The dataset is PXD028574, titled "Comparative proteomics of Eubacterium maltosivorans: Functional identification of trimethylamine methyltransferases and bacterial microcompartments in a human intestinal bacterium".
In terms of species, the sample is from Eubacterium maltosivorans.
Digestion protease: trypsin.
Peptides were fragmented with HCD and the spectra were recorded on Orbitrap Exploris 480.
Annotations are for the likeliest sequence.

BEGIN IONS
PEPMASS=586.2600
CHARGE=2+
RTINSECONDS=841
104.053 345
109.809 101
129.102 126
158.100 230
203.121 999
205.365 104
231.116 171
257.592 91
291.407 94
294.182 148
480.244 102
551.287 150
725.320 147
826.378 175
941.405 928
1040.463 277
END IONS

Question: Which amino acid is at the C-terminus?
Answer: Lysine, symbol K.

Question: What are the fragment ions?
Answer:
203.121 a2
941.405 y8
104.053 imm M
1040.463 y9
826.378 y7
231.116 b2
551.287 y5
294.182 y2
725.320 y6
129.102 y1-18
480.244 y4

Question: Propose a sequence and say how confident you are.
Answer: MVDTC[Propionamide]AGEFK, 90%